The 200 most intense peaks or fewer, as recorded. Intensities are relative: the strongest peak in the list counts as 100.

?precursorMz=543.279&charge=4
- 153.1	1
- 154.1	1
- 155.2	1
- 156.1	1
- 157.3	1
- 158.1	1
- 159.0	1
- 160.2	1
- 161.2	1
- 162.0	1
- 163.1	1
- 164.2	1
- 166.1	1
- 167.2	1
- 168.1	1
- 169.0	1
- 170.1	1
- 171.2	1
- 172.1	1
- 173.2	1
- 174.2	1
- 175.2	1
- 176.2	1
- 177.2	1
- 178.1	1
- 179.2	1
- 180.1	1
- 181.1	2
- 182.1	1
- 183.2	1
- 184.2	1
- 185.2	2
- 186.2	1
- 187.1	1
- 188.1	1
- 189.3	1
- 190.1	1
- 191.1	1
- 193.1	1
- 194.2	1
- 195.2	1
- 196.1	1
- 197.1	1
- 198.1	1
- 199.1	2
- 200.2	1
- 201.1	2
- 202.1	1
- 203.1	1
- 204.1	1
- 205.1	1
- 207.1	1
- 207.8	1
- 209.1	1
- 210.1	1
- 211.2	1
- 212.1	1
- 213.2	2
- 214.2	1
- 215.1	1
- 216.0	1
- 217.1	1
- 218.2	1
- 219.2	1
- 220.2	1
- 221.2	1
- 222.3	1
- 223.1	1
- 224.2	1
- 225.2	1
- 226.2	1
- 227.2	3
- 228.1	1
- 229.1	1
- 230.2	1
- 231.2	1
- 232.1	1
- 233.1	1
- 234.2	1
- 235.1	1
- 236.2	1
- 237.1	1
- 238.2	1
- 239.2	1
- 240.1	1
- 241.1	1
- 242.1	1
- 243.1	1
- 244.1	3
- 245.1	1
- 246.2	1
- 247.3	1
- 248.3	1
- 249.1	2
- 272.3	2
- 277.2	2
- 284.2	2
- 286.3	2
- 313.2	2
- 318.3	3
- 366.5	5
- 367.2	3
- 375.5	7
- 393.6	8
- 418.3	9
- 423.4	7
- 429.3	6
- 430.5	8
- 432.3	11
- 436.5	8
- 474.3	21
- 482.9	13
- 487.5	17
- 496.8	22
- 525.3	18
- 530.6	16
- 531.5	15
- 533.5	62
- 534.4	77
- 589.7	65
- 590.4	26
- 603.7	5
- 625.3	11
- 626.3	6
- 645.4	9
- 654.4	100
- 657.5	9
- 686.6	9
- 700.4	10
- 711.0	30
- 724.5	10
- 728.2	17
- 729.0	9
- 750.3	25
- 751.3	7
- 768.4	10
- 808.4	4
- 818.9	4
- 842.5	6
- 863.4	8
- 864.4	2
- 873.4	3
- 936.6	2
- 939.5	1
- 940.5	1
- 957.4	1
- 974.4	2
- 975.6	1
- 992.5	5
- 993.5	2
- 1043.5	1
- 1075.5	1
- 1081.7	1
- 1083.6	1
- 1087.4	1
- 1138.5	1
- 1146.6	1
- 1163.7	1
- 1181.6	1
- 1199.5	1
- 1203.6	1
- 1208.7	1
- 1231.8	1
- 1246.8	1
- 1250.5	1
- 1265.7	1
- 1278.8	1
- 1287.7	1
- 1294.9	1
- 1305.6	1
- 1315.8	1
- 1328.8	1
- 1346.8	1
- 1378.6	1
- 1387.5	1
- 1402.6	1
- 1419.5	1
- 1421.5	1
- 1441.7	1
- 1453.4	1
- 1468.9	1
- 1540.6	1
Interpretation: K[Label:2H(4)]GESQTDIEITR[Label:13C(6)]EEDFTR[Label:13C(6)] - very strong, 98%
Chemical formula: C77[13C]12H140[2H]4N26O36 | Calculated mass: 2169.0890 Da | Cleavages seen: 9 of 17 | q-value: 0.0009 | Residues whose order the peaks leave open: K1-Q5, R12-D15, F16-T17
Fragment annotation: {"654.4": "y10^2", "534.4": "b5", "589.7": "y9^2", "533.5": "y8^2", "711.0": "y11^2", "750.3": "b7", "496.8": "b9^2", "474.3": "y11^3", "482.9": "y7^2", "432.3": "b8^2", "768.4": "y12^2", "645.4": "y10-H2O^2", "863.4": "b8", "393.6": "y9^3", "751.3": "b7 isotope", "429.3": "y3", "992.5": "b9", "603.7": "b11^2", "818.9": "y13^2", "318.3": "b6^2", "864.4": "b8 isotope", "974.4": "b9-H2O", "993.5": "b9 isotope", "181.1": "y1", "975.6": "b9-H2O isotope"}

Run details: The sample material stems from Homo sapiens. The study searches for cellular proteins that bind the interferon-induced antiviral protein MX2 in human 293T cells. Tagged MX2, MX1, the MX2 R11-13A mutant, GFP or GFP fused to the MX2 amino-terminal domain, or empty vector were over-expressed in cells labelled by 3-plex SILAC, affinity purified, pooled and compared by binding protein ratios. Sample details: strain: 293T; material: cell lysate; extract: streptavidin affinity purification. Digestion of the proteins employed trypsin. Acquisition was done on LTQ Orbitrap Velos. Low-resolution MS/MS; allow 0.5 m/z on fragment masses.